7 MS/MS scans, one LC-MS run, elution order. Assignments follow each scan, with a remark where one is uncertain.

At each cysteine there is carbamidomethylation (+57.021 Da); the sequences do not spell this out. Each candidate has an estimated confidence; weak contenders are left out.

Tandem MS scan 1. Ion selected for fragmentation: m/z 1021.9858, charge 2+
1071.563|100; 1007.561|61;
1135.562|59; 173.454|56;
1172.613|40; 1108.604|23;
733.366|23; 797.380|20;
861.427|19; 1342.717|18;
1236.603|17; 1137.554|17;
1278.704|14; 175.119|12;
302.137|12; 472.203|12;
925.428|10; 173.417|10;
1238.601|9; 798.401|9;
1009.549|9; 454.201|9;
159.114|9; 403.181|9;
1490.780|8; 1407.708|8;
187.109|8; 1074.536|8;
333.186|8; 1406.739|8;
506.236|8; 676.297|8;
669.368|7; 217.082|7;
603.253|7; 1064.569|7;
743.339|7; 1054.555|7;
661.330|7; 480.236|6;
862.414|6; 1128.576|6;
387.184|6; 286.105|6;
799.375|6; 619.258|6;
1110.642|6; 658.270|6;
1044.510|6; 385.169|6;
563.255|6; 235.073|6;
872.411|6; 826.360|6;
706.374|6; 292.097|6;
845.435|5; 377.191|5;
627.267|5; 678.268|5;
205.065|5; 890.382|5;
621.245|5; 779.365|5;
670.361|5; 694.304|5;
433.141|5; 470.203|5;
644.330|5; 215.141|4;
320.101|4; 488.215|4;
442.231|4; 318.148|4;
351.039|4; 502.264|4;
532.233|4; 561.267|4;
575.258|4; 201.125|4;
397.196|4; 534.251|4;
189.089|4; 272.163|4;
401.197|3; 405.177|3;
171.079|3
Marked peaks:
159.114	a2
175.119	y1
187.109	b2
272.163	int. GLT
292.097	int. SM[Oxidation]G
302.137	b3
318.148	int. M[Oxidation]GL
333.186	y3
385.169	b4-H2O
403.181	b4
472.203	b5-H2O
627.267	y5
779.365	y7-H2O
797.380	y7
862.414	y16-H2O(2+)
890.382	b9-H2O
925.428	y8
1135.562	y10
1236.603	y11
1406.739	y13
Best candidate: SVDTSM[Oxidation]GLTPLQGLMM[Dioxidation]GTR
Chance of being right: 45%
Other possibilities: SVDTSM[Oxidation]GLTPLQGLM[Dioxidation]MGTR (45%)
These differ only in where the modification sits.
From protein: Acetate kinase (ackA, Q8RED7)

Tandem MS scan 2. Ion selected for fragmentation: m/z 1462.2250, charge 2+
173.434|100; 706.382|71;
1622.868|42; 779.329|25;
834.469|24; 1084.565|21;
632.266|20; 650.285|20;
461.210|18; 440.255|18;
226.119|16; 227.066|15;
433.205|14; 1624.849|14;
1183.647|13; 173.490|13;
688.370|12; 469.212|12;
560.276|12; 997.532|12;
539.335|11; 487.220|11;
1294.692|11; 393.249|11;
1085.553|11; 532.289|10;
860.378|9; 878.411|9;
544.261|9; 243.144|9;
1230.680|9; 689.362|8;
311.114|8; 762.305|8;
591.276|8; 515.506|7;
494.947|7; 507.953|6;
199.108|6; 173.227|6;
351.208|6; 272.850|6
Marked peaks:
199.108	int. PT
227.066	b2-H2O
243.144	int. NK
393.249	y3
440.255	int. PTLQ
469.212	b4-H2O
487.220	b4
560.276	int. PTDFV
632.266	b5-H2O
650.285	b5
688.370	y6-H2O
689.362	y6-NH3
706.382	y6
762.305	b6-NH3
779.329	b6
834.469	y7
860.378	b7-H2O
997.532	y8
1084.565	y9
1183.647	y10
1294.692	y11-NH3
1622.868	y14
Best candidate: [Acetyl]-DSNKYEVYM[Oxidation]LPTLQVSYKPTDFVK
Chance of being right: 40%
Other possibilities: none found

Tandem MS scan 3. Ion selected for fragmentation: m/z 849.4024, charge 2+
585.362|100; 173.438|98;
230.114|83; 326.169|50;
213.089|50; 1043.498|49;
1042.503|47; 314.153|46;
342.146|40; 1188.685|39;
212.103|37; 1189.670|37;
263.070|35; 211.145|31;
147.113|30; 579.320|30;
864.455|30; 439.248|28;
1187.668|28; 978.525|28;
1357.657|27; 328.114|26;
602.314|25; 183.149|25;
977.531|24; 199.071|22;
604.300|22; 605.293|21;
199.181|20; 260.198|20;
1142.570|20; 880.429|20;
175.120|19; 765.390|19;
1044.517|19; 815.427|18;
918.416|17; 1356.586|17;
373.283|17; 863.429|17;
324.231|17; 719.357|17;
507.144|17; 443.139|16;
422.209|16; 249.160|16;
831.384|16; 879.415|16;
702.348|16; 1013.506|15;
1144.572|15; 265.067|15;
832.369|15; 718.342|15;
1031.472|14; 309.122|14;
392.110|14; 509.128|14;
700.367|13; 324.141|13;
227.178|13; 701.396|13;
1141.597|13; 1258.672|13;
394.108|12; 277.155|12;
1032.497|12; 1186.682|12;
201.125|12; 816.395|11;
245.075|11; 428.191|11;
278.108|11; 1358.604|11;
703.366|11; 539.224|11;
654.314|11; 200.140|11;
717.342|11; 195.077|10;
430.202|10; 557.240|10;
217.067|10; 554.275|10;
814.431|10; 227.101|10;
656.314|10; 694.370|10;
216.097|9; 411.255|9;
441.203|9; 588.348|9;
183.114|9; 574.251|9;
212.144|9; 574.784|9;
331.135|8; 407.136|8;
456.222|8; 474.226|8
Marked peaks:
175.120	y1
314.153	a2
324.141	b2-H2O
342.146	b2
539.224	b4-H2O
557.240	b4
579.320	y5
656.314	b5
765.390	y7
1042.503	y9
1043.498	y9 M+1
Best candidate: [Delta:H(2)C(2)]-EWSQVYNADFSVAR
Chance of being right: 35%
Other possibilities: none found

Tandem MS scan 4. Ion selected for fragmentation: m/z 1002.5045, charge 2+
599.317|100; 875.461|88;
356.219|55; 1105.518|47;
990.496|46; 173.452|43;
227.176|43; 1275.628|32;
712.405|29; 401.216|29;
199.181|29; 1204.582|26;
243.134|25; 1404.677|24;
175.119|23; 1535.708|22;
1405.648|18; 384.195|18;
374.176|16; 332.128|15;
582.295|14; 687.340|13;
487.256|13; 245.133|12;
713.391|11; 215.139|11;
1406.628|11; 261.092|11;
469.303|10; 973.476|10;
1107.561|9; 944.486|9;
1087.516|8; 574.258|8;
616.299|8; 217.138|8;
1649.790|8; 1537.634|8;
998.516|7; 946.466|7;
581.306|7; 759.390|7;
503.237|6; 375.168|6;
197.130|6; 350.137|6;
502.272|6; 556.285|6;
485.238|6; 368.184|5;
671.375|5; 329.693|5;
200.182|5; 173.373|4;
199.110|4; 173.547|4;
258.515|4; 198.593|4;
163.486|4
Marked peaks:
175.119	y1
199.110	int. PT
199.181	a2
215.139	int. LE-CO
217.138	int. LM-CO
227.176	b2
243.134	int. LE
245.133	int. LM
261.092	int. ME
332.128	int. MEA
356.219	b3
374.176	int. ELM
384.195	y3-NH3
401.216	y3
469.303	b4
485.238	y4-NH3
487.256	int. LELM
581.306	y5-H2O
582.295	y5-NH3
599.317	y5
712.405	y6
875.461	y7
973.476	y8-NH3
990.496	y8
1087.516	y9-H2O
1105.518	y9
1204.582	y10
1275.628	y11
1404.677	y12
1535.708	y13
Best candidate: ILELMEAVDN[Deamidated]YIPTPER
Chance of being right: 99%
Other possibilities: none found
Precursor mass error: +1.1 ppm
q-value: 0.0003
From protein: Elongation factor Tu (tuf, Q8R603)

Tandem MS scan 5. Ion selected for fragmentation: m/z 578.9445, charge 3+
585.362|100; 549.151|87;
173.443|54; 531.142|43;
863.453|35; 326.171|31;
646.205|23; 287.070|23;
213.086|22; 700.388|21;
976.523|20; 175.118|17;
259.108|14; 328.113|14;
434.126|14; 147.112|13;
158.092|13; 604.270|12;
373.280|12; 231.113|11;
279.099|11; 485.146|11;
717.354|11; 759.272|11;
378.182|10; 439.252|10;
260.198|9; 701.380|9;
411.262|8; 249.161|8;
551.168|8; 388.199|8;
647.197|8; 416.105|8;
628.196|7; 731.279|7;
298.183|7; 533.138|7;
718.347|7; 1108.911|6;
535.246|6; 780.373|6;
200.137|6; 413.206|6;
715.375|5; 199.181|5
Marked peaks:
147.112	y1
213.086	int. DP
260.198	y2
279.099	int. YD
287.070	b2-H2O
326.171	int. DPL
328.113	int. DPD
373.280	y3
416.105	b3-H2O
434.126	b3
531.142	b4-H2O
549.151	b4
585.362	y5
628.196	b5-H2O
646.205	b5
700.388	y6
863.453	y7
976.523	y8
Best candidate: [Acetyl]-M[Oxidation]DEDPLLYDPDIIK
Chance of being right: 90%
Other possibilities: none found
Precursor mass error: +2.7 ppm
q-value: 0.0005
From protein: 2-hydroxyglutaryl-CoA dehydratase D-component (hgdB, D5RC19)

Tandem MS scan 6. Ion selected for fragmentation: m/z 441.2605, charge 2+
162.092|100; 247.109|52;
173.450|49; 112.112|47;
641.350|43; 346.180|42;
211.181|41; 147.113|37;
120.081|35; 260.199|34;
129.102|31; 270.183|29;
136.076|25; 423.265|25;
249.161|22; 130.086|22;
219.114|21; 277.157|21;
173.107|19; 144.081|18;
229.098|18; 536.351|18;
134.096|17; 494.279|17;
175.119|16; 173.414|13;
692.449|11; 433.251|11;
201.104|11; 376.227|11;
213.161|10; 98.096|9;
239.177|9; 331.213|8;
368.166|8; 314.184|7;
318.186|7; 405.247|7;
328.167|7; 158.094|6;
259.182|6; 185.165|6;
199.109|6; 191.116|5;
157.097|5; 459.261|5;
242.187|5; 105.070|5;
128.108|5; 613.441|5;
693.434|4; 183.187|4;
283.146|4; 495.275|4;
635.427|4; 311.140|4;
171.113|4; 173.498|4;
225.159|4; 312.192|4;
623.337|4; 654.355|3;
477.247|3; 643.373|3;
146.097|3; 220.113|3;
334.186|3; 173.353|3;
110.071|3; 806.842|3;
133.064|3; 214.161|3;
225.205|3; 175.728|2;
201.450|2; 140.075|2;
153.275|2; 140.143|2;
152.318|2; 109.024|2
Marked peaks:
120.081	imm. F
129.102	y1-H2O
130.086	y1-NH3
136.076	imm. Y
147.113	y1
157.097	int. GV
162.092	a1
185.165	int. VI-CO
213.161	int. VI
219.114	a2
229.098	b2-H2O
242.187	y2-H2O
247.109	b2
249.161	int. IY-CO
260.199	y2
270.183	int. GVI
277.157	int. IY
318.186	a3
328.167	b3-H2O
346.180	b3
376.227	int. VIY
423.265	y3
459.261	b4
536.351	y4
635.427	y5
692.449	y6
Best candidate: [Acetyl]-FGVIYLK
Chance of being right: 90%
Other possibilities: none found
Precursor mass error: +0.7 ppm
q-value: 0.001
From protein: YARHG domain-containing protein (HMPREF0397_1238, D5RDF3)

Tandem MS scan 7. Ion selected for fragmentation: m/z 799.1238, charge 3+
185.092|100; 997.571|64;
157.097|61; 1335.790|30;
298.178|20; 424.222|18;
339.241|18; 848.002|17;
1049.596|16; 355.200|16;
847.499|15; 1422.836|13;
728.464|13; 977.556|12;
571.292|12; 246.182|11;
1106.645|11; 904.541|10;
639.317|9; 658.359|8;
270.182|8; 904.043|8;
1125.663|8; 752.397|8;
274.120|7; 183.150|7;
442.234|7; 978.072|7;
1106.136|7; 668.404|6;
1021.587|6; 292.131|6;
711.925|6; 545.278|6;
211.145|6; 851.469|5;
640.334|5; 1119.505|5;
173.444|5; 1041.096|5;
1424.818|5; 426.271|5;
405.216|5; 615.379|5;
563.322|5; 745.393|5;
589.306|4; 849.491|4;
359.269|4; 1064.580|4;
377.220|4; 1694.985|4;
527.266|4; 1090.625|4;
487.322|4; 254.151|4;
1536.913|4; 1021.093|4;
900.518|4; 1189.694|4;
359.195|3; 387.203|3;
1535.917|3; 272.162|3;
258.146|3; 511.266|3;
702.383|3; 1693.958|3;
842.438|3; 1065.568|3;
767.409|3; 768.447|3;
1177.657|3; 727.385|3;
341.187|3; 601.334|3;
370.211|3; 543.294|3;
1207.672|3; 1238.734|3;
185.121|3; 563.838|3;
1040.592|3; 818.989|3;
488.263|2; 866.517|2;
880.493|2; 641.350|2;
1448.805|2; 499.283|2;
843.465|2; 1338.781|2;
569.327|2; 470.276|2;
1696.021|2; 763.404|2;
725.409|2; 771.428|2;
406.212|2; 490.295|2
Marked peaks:
157.097	a2
183.150	int. PL-CO
185.092	b2
211.145	int. PL
246.182	y2
254.151	int. LGT-H2O
258.146	int. IGS
270.182	a3
272.162	int. LGT
274.120	int. GSF-H2O
292.131	int. GSF
298.178	b3
339.241	int. PLK
355.200	b4
359.195	int. GTLS
359.269	y3
370.211	int. LGAQ
405.216	int. IGSF
424.222	b5-H2O
426.271	int. SPLK
442.234	b5
487.322	y4
499.283	y10(2+)
571.292	b6-H2O
589.306	b6
615.379	y6
668.404	y13(2+)
702.383	b7
711.925	y14(2+)
728.464	y7
768.447	y15(2+)
818.989	y16(2+)
842.438	b9-H2O
847.499	y17(2+)
848.002	y17(2+) M+1
900.518	y9
904.043	y18(2+)
904.541	y18(2+) M+1
977.556	y19(2+)
997.571	y10
1021.093	y20(2+)
1021.587	y20(2+) M+1
1040.592	y21-H2O(2+)
1041.096	y21-NH3(2+)
1049.596	y21(2+)
1106.136	y22(2+)
1106.645	y22(2+) M+1
1125.663	y11
1238.734	y12
1335.790	y13
1422.836	y14
1535.917	y15
1536.913	y15 M+1
1693.958	y17
Best candidate: [Delta:H(2)C(2)]-SAIGSFLGTLSPLKPGDLGAQIVK
Chance of being right: 90%
Other possibilities: none found
Precursor mass error: -1.1 ppm
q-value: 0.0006
From protein: Acetyl-CoA C-acetyltransferase (atoB, D5RE94)

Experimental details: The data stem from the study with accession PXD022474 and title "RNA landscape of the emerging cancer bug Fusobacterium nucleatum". The analysed material came from Fusobacterium nucleatum subsp. nucleatum ATCC 23726. Conditions of this sample: strain: ATCC 23726. The digest was prepared with trypsin. The peptide ions were fragmented by HCD; the mass spectrometer was Orbitrap Fusion.